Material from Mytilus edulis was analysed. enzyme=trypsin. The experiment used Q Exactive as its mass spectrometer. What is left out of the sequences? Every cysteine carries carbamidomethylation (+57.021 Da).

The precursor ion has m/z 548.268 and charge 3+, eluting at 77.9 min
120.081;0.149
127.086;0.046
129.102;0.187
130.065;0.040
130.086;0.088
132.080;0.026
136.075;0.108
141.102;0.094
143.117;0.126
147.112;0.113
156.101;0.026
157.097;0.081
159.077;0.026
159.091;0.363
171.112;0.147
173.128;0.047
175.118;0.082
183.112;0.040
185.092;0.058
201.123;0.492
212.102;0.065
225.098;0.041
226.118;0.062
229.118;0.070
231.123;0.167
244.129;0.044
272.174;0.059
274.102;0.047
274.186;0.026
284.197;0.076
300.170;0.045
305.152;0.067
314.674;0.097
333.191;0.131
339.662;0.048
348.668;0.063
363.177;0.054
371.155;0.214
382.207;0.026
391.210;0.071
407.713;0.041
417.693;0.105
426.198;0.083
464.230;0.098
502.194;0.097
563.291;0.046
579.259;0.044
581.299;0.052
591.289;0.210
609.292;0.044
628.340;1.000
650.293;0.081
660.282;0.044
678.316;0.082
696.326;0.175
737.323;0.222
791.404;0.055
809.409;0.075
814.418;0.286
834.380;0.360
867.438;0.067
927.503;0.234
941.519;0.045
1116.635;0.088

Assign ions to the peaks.
y1-H2O = 129.102 | y1-NH3 = 130.086 | y1 = 147.112 | int(PS-CO) = 157.097 | int(SA) = 159.077 | imm(W) = 159.091 | int(PS) = 185.092 | a2 = 201.123 | int(HS) = 225.098 | b2 = 229.118 | int(DK) = 244.129 | int(SAD) = 274.102 | b5^2 = 305.152 | y2 = 333.191 | b6-H2O^2 = 339.662 | b6^2 = 348.668 | int(PSAD) = 371.155 | y7^2 = 417.693 | y3 = 464.230 | int(PSADM) = 502.194 | y4 = 579.259 | a5 = 581.299 | b5-H2O = 591.289 | b5 = 609.292 | y5 = 650.293 | b6-H2O = 678.316 | b6 = 696.326 | y6 = 737.323 | b7-H2O = 791.404 | b7 = 809.409 | y7 = 834.380

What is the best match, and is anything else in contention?
- DIDKHSLPSADMWK (99%)

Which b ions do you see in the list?
b2, b5, b6 and b7.

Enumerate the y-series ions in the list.
y1, y2, y3, y4, y5, y6 and y7.